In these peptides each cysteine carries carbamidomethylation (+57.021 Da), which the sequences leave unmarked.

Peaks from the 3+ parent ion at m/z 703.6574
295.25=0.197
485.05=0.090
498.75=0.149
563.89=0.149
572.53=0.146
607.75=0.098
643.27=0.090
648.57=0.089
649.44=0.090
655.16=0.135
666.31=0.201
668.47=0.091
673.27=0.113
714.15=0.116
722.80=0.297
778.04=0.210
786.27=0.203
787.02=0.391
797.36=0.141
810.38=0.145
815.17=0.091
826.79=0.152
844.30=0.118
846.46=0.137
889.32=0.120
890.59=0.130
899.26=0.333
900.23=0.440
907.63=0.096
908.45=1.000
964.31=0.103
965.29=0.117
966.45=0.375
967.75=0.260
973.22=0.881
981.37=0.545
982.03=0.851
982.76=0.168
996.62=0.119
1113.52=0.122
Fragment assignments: y2 at 295.25 | y5 at 666.31 | y8 at 966.45 | y9 at 1113.52 | b8 at 996.62 | b8 2+ at 498.75 | b9 2+ at 572.53 | b11 2+ at 673.27 | b12 2+ at 722.80 | b13 2+ at 786.27 | b14 2+ at 844.30 | b16 2+ at 981.37
Suggested sequence: INTKYNDFFSNVQDQFE
P(correct): 0.99
Modified residues: none
Monoisotopic mass: 2107.9487 Da
Error: +0.8 ppm
Intensity explained: 28%
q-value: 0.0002
Protein's organism: Schizosaccharomyces pombe

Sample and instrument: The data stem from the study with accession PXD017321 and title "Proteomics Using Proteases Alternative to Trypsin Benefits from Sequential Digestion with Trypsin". Biological source: Schizosaccharomyces pombe OY26. Sample conditions: strain: oy26; material: whole cell lysate; extract: in-gel digest with GluC. Digestion was done with Glu-C. Fragmentation was carried out by CID, with LTQ Orbitrap Elite as the instrument. Low-resolution MS/MS; allow 0.5 m/z on fragment masses.